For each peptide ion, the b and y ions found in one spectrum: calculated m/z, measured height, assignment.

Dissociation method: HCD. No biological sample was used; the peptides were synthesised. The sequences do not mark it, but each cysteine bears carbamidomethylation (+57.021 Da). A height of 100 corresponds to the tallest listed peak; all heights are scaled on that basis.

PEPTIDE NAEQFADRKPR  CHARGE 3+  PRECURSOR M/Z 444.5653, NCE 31
175.119 12 y1
186.087 11 b2
272.172 5 y2
278.688 19 y4(2+)
315.130 4 b3
336.201 3 y5(2+)
371.720 10 y6(2+)
400.267 2 y3
445.254 58 y7(2+)
509.283 62 y8(2+)
556.368 2 y4
573.804 100 y9(2+)
609.323 44 y10(2+)

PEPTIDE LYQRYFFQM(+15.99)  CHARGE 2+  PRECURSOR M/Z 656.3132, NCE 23
166.053 100 y1
277.155 29 b2
294.112 57 y2
405.213 6 b3
436.227 2 b6(2+)
441.180 56 y3
509.761 6 b7(2+)
518.239 9 y7(2+)
561.314 17 b4
573.790 20 b8(2+)
588.249 12 y4
599.771 12 y8(2+)
724.378 16 b5
751.312 6 y5
871.446 52 b6
907.413 11 y6
1018.515 53 b7
1035.472 29 y7
1146.573 47 b8
1198.535 4 y8

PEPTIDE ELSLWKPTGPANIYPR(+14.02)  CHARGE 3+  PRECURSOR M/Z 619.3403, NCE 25
189.135 2 y1
243.134 14 b2
286.187 11 y2
330.166 5 b3
338.692 3 y5(2+)
422.737 14 y7(2+)
443.250 2 b4
449.251 35 y3
451.248 4 y8(2+)
550.298 16 y10(2+)
562.335 16 y4
614.346 42 y11(2+)
629.329 2 b5
647.843 2 b12(2+)
676.378 29 y5
704.385 2 b13(2+)
707.385 47 y12(2+)
747.415 9 y6
763.928 14 y13(2+)
807.444 100 y14(2+)
844.468 4 y7
901.489 3 y8
1012.546 4 b9
1099.589 30 y10

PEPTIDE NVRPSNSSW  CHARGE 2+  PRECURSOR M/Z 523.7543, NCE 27
205.097 64 y1
214.119 7 b2
292.129 26 y2
334.677 2 b6(2+)
370.220 22 b3
378.193 6 b7(2+)
379.161 2 y3
421.709 3 b8(2+)
554.305 3 b5
668.347 18 b6
677.289 11 y6
755.379 35 b7
833.390 18 y7
842.411 100 b8

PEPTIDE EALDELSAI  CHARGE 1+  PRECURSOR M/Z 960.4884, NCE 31
132.102 5 y1
201.087 57 b2
203.139 11 y2
290.171 12 y3
314.171 40 b3
403.255 5 y4
429.198 83 b4
532.298 4 y5
558.241 100 b5
671.325 22 b6
758.357 12 b7
829.394 6 b8

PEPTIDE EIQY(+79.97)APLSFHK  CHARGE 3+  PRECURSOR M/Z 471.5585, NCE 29
147.113 18 y1
243.134 7 b2
259.640 6 y4(2+)
284.172 31 y2
316.182 1 y5(2+)
364.708 61 y6(2+)
371.193 5 b3
400.227 17 y7(2+)
431.240 22 y3
518.272 99 y4
521.742 26 y8(2+)
585.771 17 y9(2+)
614.222 7 b4
631.356 24 y5
685.259 6 b5
728.409 100 y6
799.446 16 y7
1042.476 5 y8

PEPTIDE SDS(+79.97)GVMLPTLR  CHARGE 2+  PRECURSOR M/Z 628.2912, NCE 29
175.119 6 y1
370.065 4 b3
389.251 3 y3
427.086 3 b4
486.303 77 y4
526.154 3 b5
527.262 4 y9(2+)
599.388 36 y5
730.428 100 y6
829.496 16 y7
886.518 28 y8

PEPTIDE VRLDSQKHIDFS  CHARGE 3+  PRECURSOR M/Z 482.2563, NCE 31
106.050 32 y1
253.118 19 y2
256.177 3 b2
481.241 3 y8(2+)
482.770 24 b8(2+)
484.288 23 b4
539.312 23 b9(2+)
571.320 5 b5
596.825 100 b10(2+)
670.359 25 b11(2+)
699.378 7 b6
746.383 3 y6
827.473 13 b7

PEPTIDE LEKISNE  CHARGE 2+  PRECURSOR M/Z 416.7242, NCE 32
148.060 75 y1
243.134 32 b2
262.103 32 y2
349.135 18 y3
371.229 79 b3
462.219 12 y4
484.313 29 b4
571.345 16 b5
590.314 100 y5
719.357 74 y6